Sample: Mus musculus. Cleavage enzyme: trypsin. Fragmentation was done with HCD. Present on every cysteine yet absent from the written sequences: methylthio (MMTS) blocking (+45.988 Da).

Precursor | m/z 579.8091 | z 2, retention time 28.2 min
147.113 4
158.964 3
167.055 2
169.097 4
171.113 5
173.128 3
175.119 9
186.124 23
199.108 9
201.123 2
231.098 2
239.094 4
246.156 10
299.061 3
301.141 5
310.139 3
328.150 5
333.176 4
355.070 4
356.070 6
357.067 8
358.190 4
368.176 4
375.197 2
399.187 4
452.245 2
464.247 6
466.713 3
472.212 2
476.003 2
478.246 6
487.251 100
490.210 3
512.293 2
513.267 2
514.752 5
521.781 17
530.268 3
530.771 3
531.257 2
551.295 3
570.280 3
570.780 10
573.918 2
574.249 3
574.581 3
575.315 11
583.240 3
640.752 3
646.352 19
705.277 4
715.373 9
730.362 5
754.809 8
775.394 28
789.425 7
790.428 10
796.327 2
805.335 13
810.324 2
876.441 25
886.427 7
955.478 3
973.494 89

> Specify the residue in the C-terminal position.
Arginine [R].

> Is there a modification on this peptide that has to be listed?
No reportable modification.

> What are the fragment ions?
- 175.119: y1
- 246.156: y2
- 375.197: y3
- 575.315: y5
- 646.352: y6
- 775.394: y7
- 876.441: y8
- 973.494: y9
- 487.251: y9²⁺
- 551.295: y10²⁺
- 186.124: b2
- 513.267: b5
- 955.478: y9-H2O
- 478.246: y9-H2O²⁺
- 169.097: b2-NH3
- 171.113: internal PT-CO
- 173.128: internal SI-CO
- 199.108: internal PT
- 201.123: internal SI
- 231.098: internal TE
- 310.139: internal PTE-H2O
- 328.150: internal PTE
- 399.187: internal PTEA

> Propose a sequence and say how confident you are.
GKPTEASIEAR (confidence 99%)

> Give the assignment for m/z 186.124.
m/z 186.124 = b2; the first 2 residues (GK), charge 1+.